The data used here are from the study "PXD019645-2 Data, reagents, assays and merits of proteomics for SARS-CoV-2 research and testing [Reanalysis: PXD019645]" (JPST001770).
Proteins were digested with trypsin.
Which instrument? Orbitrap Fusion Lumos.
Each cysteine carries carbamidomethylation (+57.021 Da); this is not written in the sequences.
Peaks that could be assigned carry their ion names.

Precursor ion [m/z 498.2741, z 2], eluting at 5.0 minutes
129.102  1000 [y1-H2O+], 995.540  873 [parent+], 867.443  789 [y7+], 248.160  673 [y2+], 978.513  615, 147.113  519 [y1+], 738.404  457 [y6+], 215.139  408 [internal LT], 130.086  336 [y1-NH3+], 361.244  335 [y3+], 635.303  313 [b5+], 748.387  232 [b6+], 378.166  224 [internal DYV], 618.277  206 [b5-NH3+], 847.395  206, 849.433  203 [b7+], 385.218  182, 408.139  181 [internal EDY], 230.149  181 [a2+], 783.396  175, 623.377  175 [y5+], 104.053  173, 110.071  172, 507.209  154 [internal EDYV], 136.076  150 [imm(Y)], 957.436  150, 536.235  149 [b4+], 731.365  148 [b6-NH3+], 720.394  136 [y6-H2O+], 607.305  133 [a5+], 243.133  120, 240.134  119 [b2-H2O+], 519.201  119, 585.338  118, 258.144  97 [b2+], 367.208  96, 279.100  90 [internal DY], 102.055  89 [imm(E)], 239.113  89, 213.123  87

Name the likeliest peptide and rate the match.
KEDYVLTK 0.99

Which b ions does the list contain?
b2, b4, b5, b6 and b7.

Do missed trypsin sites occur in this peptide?
Yes, 1: after K1.